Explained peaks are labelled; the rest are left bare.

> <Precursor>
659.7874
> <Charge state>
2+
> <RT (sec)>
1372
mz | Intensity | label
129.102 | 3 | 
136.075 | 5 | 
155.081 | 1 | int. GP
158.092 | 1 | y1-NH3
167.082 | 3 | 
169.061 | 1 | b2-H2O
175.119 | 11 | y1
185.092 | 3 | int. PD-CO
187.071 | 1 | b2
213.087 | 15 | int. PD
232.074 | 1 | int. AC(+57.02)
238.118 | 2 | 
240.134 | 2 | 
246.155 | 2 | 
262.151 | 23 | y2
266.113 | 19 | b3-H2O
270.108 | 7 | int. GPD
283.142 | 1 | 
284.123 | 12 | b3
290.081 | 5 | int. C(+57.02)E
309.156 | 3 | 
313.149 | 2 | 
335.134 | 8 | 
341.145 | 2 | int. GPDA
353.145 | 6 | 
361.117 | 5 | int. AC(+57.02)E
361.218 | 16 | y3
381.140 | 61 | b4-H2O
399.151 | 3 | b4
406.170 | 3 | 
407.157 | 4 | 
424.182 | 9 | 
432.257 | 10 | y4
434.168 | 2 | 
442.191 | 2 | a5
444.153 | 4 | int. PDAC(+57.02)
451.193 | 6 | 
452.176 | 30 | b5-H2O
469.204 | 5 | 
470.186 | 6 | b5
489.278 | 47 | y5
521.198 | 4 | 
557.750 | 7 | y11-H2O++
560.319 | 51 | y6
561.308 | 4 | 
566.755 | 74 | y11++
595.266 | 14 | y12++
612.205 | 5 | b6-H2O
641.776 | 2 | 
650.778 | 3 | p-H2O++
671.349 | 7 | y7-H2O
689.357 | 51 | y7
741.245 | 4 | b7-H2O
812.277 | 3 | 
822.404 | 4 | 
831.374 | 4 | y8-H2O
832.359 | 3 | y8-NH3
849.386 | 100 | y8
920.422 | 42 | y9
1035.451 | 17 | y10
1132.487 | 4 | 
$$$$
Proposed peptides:
- EGPDAC(+57.02)EAGAVSR: 0.99
Chemical formula: C51H83N17O22S
Error: -1.3 ppm
Species: Toxoplasma gondii
Observed mass: 1317.560 Da
Residues whose order the peaks leave open: none

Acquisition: In terms of species, the sample is from Toxoplasma gondii RH. About 2 billion tachyzoites given 150 µM biotin for 24 h, lysed in RIPA, streptavidin magnetic bead enrichment, on-bead trypsin digestion, C18 desalting; nano-UPLC C18 30-min gradient, Q Exactive DDA top-20 HCD, positive mode. Experimental condition: strain: RH Δku80 TATi; material: tachyzoites; treatment: biotin; dose: 150 µM; time: 24 h; medium: ED1 medium in human foreskin fibroblasts; extract: streptavidin pulldown. Enzyme used for proteolysis: trypsin. Measured on Q Exactive.